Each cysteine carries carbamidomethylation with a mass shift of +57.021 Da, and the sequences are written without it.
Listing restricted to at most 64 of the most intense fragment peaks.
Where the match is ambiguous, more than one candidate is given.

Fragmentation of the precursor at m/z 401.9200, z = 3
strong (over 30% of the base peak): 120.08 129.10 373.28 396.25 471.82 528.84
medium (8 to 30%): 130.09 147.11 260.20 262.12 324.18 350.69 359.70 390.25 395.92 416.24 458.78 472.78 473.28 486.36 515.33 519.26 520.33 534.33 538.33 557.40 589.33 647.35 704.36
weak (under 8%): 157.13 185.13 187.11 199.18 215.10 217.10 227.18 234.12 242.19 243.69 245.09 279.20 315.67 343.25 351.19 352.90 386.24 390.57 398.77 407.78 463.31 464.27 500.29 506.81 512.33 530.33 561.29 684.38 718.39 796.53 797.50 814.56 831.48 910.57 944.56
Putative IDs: {"FNKEKAIILK": "99%"}
Molecular formula: C57H98N14O14; Share of listed intensity explained: 79%; Order not fixed by the main ion series: K3-E4
Ion assignments: immonium F 120.08, y1-18 129.10, y1-17 130.09, y1 147.11, internal AI-28 157.13, internal AI 185.13, internal II-28 199.18, internal II 227.18, a2 234.12, y2-18 242.19, y4^2 243.69, b2-17 245.09, y2 260.20, b2 262.12, y5^2 279.20, b5-17^2 315.67, b5^2 324.18, y6^2 343.25, b6-18^2 350.69, b6-17^2 351.19, y9^3 352.90, b6^2 359.70, y3 373.28, internal KEK 386.24, prec-18^3 395.92, prec-17^3 396.25, y7-18^2 398.77, b7^2 416.24, y8-17^2 463.31, b8-17^2 464.27, y8^2 471.82, y4 486.36, internal NKEK 500.29, b4 519.26, y9-17^2 520.33, y9^2 528.84, y5 557.40, b5 647.35, b6 718.39, y7-18 796.53, b7 831.48, b8 944.56

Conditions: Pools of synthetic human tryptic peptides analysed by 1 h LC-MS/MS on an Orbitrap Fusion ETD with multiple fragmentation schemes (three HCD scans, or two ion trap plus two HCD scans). Tandem mass spectra were obtained by HCD. Sample: chemically synthesised peptides.